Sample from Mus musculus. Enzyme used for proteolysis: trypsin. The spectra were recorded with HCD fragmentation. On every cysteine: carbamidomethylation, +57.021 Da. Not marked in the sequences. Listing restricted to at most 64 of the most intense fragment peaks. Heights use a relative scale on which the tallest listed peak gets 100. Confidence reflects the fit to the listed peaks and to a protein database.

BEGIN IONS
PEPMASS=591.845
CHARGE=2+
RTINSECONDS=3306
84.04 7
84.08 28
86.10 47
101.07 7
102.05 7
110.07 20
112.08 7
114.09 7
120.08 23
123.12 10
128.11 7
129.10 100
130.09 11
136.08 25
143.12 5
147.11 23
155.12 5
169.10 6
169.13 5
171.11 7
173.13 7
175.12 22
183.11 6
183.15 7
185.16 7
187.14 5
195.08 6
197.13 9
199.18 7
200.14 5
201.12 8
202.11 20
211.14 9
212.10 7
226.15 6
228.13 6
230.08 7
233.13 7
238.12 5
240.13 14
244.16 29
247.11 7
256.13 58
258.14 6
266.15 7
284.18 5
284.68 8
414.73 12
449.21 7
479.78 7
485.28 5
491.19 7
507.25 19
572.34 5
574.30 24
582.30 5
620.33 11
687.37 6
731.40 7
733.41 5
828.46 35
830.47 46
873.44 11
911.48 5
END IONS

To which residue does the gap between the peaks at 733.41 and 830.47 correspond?
A difference of 97.06 is observed; it matches proline (P), residue mass 97.05.

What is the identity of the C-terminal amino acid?
R = arginine.

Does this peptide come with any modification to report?
Yes. Mods: cyclisation to pyroglutamate on the N-terminus.

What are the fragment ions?
84.04 a1+; 84.08 imm K-NH3; 86.10 imm L/I; 101.07 imm Q; 175.12 y1+; 197.13 a2+; 479.78 y9++; 507.25 y5+; 620.33 y6+; 733.41 y7+; 830.47 y8+

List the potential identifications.
[Gln->pyro-Glu]-QIKPLLSASSR
Est. probability: 99%

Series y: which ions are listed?
y1, y5, y6, y7, y8 and y9.

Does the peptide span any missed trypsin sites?
Missed sites: 0.

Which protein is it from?
E3 ubiquitin-protein ligase HUWE1 (Huwe1, Q7TMY8), residues 1048 to 1058.

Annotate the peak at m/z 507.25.
That peak, m/z 507.25, is y5+: the last 5 residues (SASSR), charge 1+.